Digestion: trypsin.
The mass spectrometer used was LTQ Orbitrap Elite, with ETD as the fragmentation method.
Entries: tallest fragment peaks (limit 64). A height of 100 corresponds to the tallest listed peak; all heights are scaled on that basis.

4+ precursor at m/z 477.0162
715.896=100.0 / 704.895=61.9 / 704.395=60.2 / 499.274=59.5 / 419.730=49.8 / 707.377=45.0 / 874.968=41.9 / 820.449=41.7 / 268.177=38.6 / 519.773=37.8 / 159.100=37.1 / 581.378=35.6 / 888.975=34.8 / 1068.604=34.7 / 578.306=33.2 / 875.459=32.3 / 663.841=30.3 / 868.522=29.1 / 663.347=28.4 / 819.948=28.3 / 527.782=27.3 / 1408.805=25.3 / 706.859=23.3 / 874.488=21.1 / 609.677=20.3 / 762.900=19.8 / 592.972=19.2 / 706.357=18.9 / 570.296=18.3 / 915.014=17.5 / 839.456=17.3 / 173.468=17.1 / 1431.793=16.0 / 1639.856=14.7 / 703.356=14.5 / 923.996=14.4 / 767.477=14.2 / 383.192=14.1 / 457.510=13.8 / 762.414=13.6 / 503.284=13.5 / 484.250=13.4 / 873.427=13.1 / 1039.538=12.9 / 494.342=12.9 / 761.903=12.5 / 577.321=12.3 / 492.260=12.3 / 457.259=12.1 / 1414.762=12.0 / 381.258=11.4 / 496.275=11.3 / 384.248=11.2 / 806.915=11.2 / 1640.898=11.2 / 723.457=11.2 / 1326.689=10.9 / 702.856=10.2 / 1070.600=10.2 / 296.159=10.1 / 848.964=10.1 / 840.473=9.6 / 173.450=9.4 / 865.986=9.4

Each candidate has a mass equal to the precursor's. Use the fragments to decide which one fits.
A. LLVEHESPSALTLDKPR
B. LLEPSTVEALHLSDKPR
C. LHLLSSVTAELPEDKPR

C, namely LHLLSSVTAELPEDKPR.

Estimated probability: 99%
Assignments: c13 2+ isotope = 704.895; c13 2+ = 704.395; z4 = 499.274; z7 2+ = 419.730; z15 2+ isotope = 820.449; c2 = 268.177; z9 2+ = 519.773; z1 = 159.100; c5 = 581.378; c10 = 1068.604; c8 = 868.522; z12 2+ = 663.347; z15 2+ = 819.948; z13 2+ = 706.859; c16 2+ = 874.488; z10 2+ = 570.296; z7+H = 839.456; c7 = 767.477; z8 2+ = 484.250; z9+H = 1039.538; c4 = 494.342; c14 2+ = 761.903; c3 = 381.258; z3 = 384.248; z12+H = 1326.689